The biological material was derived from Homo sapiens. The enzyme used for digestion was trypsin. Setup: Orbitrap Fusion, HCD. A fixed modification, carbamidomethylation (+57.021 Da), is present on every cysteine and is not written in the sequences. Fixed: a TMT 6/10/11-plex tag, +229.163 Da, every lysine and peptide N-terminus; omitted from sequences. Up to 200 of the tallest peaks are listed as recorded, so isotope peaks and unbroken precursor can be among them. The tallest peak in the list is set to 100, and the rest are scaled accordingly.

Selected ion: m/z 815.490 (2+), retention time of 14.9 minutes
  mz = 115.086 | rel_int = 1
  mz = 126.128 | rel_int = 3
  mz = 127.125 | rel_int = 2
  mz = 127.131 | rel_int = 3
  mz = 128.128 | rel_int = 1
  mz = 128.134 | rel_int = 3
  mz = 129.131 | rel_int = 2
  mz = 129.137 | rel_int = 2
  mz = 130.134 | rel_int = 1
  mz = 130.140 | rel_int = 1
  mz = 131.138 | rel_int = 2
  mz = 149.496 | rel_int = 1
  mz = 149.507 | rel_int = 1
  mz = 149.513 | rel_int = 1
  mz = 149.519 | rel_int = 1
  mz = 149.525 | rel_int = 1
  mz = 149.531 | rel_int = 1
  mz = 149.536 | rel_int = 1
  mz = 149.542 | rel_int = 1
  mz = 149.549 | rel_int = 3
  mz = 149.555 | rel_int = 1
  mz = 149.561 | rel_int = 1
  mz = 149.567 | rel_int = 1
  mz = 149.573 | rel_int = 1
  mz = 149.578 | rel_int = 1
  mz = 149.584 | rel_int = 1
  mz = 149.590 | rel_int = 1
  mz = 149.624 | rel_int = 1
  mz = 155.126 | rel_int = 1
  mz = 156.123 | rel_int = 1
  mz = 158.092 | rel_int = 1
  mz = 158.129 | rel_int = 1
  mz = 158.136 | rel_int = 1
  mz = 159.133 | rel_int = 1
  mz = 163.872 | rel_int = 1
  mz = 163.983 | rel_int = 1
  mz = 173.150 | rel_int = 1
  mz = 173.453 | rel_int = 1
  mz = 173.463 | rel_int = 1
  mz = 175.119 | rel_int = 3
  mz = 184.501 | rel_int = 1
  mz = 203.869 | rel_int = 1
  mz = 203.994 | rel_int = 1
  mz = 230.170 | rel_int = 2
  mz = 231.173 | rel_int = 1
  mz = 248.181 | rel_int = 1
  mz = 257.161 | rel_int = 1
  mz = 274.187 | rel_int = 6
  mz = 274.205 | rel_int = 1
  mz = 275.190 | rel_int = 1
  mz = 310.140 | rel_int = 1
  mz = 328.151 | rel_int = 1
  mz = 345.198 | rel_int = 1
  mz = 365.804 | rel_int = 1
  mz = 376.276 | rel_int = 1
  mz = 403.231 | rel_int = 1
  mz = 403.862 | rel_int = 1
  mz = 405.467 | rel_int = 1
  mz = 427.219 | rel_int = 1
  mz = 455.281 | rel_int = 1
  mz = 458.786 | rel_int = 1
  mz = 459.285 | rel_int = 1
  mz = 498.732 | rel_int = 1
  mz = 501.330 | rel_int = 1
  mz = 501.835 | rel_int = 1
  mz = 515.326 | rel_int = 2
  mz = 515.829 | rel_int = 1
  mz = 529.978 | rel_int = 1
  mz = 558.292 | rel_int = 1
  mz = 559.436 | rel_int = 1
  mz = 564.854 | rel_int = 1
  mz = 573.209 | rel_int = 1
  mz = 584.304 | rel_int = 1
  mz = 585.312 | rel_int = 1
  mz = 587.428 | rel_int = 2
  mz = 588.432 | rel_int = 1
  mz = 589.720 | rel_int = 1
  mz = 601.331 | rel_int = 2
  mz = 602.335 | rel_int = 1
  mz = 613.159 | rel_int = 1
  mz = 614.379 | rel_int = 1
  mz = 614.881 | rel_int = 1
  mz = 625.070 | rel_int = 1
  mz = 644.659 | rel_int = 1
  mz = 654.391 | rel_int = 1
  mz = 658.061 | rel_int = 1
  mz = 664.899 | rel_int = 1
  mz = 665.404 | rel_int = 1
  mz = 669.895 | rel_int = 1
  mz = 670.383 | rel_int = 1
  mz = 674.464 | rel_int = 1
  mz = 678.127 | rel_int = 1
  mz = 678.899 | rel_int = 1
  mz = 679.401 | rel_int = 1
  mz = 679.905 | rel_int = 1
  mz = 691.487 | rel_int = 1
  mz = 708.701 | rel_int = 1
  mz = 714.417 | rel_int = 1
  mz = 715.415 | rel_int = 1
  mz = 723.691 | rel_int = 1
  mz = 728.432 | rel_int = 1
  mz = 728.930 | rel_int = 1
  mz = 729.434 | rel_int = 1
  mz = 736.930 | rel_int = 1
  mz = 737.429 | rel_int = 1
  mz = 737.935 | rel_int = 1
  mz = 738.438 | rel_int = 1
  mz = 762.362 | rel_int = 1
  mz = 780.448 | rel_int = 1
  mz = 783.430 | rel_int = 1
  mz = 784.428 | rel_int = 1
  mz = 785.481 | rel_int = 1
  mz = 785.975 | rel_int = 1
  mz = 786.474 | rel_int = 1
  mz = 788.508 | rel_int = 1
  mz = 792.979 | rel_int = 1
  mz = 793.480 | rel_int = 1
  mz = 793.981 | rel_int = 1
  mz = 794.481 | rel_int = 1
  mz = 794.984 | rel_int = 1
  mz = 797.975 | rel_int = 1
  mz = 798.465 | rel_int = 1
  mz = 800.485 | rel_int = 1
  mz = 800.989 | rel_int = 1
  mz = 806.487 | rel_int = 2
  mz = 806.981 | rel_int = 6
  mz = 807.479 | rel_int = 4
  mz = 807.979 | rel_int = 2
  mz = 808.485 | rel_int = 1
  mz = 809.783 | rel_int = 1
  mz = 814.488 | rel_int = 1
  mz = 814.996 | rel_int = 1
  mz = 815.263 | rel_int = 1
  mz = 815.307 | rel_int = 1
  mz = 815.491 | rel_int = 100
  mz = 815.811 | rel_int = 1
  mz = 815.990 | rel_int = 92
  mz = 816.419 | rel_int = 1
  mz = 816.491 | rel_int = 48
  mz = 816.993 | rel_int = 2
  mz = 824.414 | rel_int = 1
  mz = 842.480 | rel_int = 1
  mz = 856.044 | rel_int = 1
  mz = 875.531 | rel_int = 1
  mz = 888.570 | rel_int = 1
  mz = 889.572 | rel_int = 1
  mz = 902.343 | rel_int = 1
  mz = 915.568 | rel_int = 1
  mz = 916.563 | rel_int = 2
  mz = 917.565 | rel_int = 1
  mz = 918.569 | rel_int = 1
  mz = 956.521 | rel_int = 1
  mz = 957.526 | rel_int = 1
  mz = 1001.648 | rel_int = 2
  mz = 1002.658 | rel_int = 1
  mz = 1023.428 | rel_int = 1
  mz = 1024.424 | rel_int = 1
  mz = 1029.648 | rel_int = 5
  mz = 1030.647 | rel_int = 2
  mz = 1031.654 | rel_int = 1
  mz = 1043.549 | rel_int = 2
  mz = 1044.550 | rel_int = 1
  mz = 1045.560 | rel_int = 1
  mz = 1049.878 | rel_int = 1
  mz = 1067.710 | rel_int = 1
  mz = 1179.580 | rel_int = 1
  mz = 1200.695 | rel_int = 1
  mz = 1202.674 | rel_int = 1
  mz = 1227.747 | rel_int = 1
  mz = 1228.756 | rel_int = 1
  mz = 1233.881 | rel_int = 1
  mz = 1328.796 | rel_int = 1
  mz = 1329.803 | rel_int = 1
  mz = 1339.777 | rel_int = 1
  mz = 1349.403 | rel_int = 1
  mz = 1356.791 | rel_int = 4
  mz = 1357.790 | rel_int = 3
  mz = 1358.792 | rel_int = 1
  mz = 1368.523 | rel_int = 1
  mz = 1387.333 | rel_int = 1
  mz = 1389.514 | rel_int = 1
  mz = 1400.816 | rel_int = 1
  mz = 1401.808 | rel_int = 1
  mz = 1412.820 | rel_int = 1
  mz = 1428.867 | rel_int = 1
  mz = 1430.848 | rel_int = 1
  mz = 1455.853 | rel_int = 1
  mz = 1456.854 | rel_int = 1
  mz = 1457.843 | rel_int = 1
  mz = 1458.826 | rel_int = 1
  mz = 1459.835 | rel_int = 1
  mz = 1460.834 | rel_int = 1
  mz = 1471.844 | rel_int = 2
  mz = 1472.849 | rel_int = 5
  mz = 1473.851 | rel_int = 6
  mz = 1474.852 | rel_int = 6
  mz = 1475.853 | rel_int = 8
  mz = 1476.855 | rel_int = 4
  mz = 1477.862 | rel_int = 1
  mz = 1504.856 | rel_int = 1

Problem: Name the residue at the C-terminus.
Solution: The residue is arginine (R).

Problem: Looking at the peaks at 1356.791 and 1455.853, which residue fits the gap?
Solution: Taking the difference yields 99.062, in agreement with valine (V), residue mass 99.068.

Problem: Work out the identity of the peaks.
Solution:
175.119 y1 +R
274.187 y2 +V
403.231 y3 +E
601.331 y5 +PT
714.417 y6 +I
842.480 y7 +Q
956.521 y8 +N
1043.549 y9 +S
587.428 b1 +K
674.464 b2 +S
788.508 b3 +N
916.563 b4 +Q
1029.648 b5 +I
515.326 b5++
1227.747 b7 +PT
614.379 b7++
1356.791 b8 +E
678.899 b8++
1455.853 b9 +V
728.432 b9++
158.092 y1-NH3
257.161 y2-NH3
584.304 y5-NH3
669.895 b8-H2O++
670.383 b8-NH3++
559.436 a1
888.570 a4
1001.648 a5
1328.796 a8
806.487 parent-H2O++
806.981 parent-NH3++
815.491 parent++
310.140 internal PTE-H2O
328.151 internal PTE
427.219 internal PTEV
230.170 tag ion
126.128 reporter
127.125 reporter
127.131 reporter
128.128 reporter
128.134 reporter
129.131 reporter
129.137 reporter
130.134 reporter
130.140 reporter
131.138 reporter
231.173 tag ion 13C
275.190 y2 13C
515.829 b5++ 13C
585.312 y5-NH3 13C
588.432 b1 13C
602.335 y5 13C
679.401 b8++ 13C
679.905 b8++ 13C2
715.415 y6 13C
728.930 b9++ 13C
729.434 b9++ 13C2
807.479 parent-NH3++ 13C
807.979 parent-NH3++ 13C2
808.485 parent-NH3++ 13C3
815.990 parent++ 13C
816.491 parent++ 13C2
816.993 parent++ 13C3
889.572 a4 13C
917.565 b4 13C
918.569 b4 13C2
957.526 y8 13C
1002.658 a5 13C
1030.647 b5 13C
1031.654 b5 13C2
1044.550 y9 13C
1045.560 y9 13C2
1228.756 b7 13C
1329.803 a8 13C
1357.790 b8 13C
1358.792 b8 13C2
1456.854 b9 13C

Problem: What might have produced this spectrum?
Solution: KSNQIPTEVR 0.99